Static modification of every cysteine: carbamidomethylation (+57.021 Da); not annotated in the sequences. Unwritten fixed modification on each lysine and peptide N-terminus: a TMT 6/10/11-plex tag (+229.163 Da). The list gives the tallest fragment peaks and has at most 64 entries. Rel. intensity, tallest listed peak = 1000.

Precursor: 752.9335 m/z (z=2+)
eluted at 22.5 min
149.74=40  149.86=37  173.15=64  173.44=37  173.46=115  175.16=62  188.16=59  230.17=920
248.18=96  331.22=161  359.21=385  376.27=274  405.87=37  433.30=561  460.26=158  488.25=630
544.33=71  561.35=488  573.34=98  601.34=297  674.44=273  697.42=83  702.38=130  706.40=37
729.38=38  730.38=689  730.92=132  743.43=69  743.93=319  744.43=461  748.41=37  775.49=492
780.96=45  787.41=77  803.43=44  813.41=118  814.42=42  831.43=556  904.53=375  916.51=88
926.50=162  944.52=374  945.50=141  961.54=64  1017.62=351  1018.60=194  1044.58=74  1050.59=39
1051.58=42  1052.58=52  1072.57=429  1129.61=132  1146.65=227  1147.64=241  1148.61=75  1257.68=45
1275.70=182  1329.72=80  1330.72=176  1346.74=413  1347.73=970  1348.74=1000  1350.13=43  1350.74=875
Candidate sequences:
* EELETLQGK (confident, 99%)
Modifications: only the fixed ones
Chemical formula: C60[13C]8H115N13[15N]2O22
Theoretical neutral mass: 1503.8550 Da
Precursor error: -1.7 ppm
Matched intensity: 61%
Backbone bonds with an ion: 8 of 8
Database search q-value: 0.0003
Measured neutral mass: 1503.852 Da
Residues the ladder does not order: none
Matched peaks:
- intact tag, 230.17
- a1, 331.22
- b1, 359.21
- y1, 376.27
- y2, 433.30
- a2, 460.26
- b2, 488.25
- y3-17, 544.33
- y3, 561.35
- a3, 573.34
- b3, 601.34
- y4, 674.44
- a4, 702.38
- b4, 730.38
- p-18^2, 743.93
- p-17^2, 744.43
- y5, 775.49
- a5, 803.43
- b5-18, 813.41
- b5, 831.43
- y6, 904.53
- a6, 916.51
- b6-18, 926.50
- b6, 944.52
- y7, 1017.62
- a7, 1044.58
- b7, 1072.57
- y8, 1146.65

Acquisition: Source species: Arabidopsis thaliana. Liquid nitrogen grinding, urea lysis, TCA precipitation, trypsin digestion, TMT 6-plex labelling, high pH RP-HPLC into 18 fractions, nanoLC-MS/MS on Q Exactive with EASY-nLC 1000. Recorded for this sample: material: seedling. Protein digestion was performed with trypsin. MS2 spectra: HCD, acquired on Q Exactive.